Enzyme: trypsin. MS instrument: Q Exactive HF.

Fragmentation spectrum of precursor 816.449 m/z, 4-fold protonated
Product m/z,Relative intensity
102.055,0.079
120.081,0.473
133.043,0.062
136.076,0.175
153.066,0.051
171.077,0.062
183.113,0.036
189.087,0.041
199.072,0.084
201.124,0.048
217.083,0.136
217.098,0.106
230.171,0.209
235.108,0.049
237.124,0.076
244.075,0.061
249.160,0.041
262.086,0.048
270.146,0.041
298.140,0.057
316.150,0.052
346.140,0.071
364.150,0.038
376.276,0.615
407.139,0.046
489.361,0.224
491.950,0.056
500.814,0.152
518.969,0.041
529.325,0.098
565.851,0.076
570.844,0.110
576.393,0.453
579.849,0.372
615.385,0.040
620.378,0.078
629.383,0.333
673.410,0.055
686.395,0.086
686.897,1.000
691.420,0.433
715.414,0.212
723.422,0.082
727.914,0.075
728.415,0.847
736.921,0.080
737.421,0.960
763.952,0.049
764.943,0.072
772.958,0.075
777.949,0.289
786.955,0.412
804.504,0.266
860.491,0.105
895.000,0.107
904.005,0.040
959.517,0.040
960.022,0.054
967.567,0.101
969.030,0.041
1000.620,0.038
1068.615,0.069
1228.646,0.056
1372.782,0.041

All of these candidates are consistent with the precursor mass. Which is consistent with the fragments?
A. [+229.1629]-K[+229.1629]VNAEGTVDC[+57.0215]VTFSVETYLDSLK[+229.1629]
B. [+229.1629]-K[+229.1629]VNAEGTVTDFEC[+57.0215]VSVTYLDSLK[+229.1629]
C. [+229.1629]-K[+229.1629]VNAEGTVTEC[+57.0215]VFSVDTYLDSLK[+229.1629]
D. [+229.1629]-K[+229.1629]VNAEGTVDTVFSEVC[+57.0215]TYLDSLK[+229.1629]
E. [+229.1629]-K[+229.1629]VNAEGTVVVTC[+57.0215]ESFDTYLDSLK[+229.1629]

It is D, [+229.1629]-K[+229.1629]VNAEGTVDTVFSEVC[+57.0215]TYLDSLK[+229.1629]. Matched b and y ions per candidate: 14 for A, 13 for B, 12 for C, 19 for D and 12 for E.

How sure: secure
Fragment ions:
immonium E: 102.055
immonium F: 120.081
immonium C(cam): 133.043
immonium Y: 136.076
int TV-H2O: 183.113
int DT-CO: 189.087
int DT-H2O: 199.072
int TV: 201.124
int DT: 217.083
int FS-H2O: 217.098
intact tag: 230.171
int FS: 235.108
int C[+57.0215]T-H2O: 244.075
int C[+57.0215]T: 262.086
int TVD-H2O: 298.140
int TVD: 316.150
int FSE-H2O: 346.140
int FSE: 364.150
y1+: 376.276
y2+: 489.361
b5++: 500.814
b6++: 529.325
b7-H2O++: 570.844
y3+: 576.393
b7++: 579.849
b8-H2O++: 620.378
b8++: 629.383
y4-H2O+: 673.410
b9++: 686.897
y4+: 691.420
b10-H2O++: 728.415
b10++: 737.421
b11-H2O++: 777.949
b11++: 786.955
y5+: 804.504
b12++: 860.491
b13-H2O++: 895.000
b13++: 904.005
b14-H2O++: 959.517
b14-NH3++: 960.022
y6+: 967.567
b5+: 1000.620
y7+: 1068.615
y8+: 1228.646
b9+: 1372.782